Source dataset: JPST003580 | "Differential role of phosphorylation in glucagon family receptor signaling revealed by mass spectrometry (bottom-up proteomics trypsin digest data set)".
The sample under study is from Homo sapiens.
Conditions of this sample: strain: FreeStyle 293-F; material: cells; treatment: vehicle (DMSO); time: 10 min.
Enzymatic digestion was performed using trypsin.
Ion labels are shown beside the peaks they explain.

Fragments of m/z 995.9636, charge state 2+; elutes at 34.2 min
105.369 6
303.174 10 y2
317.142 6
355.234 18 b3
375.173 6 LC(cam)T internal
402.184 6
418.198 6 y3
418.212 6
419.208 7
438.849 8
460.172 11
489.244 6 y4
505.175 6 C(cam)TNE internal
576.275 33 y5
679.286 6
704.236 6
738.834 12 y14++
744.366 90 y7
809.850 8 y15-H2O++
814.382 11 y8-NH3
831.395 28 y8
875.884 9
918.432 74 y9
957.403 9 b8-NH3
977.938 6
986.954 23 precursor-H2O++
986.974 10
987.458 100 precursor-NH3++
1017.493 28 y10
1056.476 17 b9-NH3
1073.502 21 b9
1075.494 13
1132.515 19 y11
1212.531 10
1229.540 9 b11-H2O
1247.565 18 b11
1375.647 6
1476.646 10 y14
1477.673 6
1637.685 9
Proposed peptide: QLLC(cam)TNEDVSSPASADQR, 99%
PTMs: carbamidomethylation on C4
Chemical formula: C79H131N25O33S
Monoisotopic mass: 1989.9062 Da
Precursor mass error: +3.2 ppm
Cleavages seen: 11 of 17
Source protein: Sideroflexin-4 (SFXN4, Q6P4A7)
Order not shown by the fragments: Q1-L3, T5-E7, P12-A13, Q17-R18